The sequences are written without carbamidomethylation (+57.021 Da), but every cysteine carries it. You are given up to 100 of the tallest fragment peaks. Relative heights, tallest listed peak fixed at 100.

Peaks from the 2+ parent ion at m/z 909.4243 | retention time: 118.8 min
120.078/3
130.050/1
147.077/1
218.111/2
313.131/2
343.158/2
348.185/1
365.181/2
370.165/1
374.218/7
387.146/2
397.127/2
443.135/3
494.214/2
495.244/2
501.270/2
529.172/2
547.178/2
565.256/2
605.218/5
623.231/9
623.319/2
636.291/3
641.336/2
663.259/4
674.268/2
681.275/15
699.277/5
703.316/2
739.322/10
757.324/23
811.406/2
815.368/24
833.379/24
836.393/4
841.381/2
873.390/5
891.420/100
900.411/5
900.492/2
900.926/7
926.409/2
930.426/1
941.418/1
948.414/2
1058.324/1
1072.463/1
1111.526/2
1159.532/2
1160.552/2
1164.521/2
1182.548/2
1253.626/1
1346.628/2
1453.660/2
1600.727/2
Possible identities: {"AGTGSATLSMAYAAAEFAQ": "85%"}
Modified residues: none
Elemental formula: C78H120N20O28S
Theoretical neutral mass: 1816.8302 Da
Error: +2.1 ppm
Cleavages seen: 8 of 18
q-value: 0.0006
Order not fixed by the main ion series: A1-S9, A11-Y12, A15-E16
Fragment annotation:
900.926: precursor-NH3++
900.411: precursor-H2O++
636.291: y_6
365.181: y_3
565.256: y_5
1453.660: b_16
641.336: b_8-H2O
218.111: y_2
1164.521: b_13-H2O
1182.548: b_13
1600.727: b_17
1111.526: b_12
941.418: y_9
147.077: y_1
130.050: y_1-NH3
930.426: b_11-H2O
1072.463: y_10

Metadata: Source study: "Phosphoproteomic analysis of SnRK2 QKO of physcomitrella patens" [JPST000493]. Sample details: organism: Physcomitrella patens. The digest was prepared with trypsin. What were the spectra measured on? TripleTOF 5600.